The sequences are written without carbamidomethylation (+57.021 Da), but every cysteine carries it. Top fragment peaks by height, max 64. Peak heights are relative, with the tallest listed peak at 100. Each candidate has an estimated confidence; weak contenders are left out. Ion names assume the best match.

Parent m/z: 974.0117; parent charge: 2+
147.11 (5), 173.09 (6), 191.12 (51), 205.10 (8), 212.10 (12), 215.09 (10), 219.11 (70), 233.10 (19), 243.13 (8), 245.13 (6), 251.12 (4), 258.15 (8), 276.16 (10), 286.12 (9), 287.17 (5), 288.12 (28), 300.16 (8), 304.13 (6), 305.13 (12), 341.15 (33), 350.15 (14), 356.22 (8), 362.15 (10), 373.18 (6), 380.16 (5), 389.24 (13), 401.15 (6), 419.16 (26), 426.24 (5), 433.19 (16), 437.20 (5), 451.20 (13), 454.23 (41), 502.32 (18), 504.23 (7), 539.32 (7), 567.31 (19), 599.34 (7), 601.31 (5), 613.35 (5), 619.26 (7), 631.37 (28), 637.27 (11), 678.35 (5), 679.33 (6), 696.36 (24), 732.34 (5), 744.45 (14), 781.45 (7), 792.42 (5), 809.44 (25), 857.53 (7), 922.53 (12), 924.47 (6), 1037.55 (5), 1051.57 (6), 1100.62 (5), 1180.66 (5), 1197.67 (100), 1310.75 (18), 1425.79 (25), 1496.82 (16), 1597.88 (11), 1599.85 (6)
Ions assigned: 147.11 y1+ +K | 276.16 y2+ +E | 389.24 y3+ +L | 502.32 y4+ +L | 631.37 y5+ +E | 744.45 y6+ +I | 857.53 y7+ +L | 1100.62 y9+ +NE | 1197.67 y10+ +P | 599.34 y10++ | 1310.75 y11+ +L | 1425.79 y12+ +D | 1496.82 y13+ +A | 1597.88 y14+ +T | 219.11 b2+ +AF | 350.15 b3+ +M | 451.20 b4+ +T | 637.27 b6+ +AD | 258.15 y2-H2O+ | 613.35 y5-H2O+ | 433.19 b4-H2O+ | 504.23 b5-H2O+ | 619.26 b6-H2O+ | 732.34 b7-H2O+ | 191.12 a2+ | 173.09 internal TA | 205.10 internal MT-CO | 212.10 internal PN | 215.09 internal MT-H2O | 233.10 internal MT | 243.13 internal EL | 286.12 internal MTA-H2O | 288.12 internal TAD | 300.16 internal ADL | 304.13 internal MTA | 341.15 internal PNE | 356.22 internal ELI | 362.15 internal FMT-H2O | 380.16 internal FMT | 419.16 internal MTAD | 454.23 internal LPNE | 567.31 internal PNELI | 696.36 internal PNELIE
Ranked matches:
1. AFMTADLPNELIELLEK - 99%
Mods: none; Chemical formula: C88H143N19O28S; Calculated mass: 1946.0071 Da; Cleavages seen: 14 of 16; Measured neutral mass: 1946.009 Da; Stretches of unproven order: A1-F2, N9-E10

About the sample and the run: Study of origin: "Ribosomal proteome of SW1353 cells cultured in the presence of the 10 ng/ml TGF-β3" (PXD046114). Sample: Homo sapiens. The study asks whether prolonged TGF-beta stimulation changes ribosome composition in a chondrocytic cell line. SW1353 cells were cultured for 3 days with or without 10 ng/ml TGF-beta, ribosomes were isolated from cytoplasmic fractions over a sucrose cushion, and their proteome was compared by label-free LC-MS/MS (3 control and 3 treated samples). The sample: strain: SW1353; material: isolated ribosomes (cytoplasmic fraction); treatment: TGF-beta3; dose: 10 ng/ml; time: 3 days; medium: DMEM high glucose with 10% fetal calf serum; extract: sucrose cushion ribosome pellet. The proteins underwent trypsin digestion. The measurements were made on Q Exactive HF.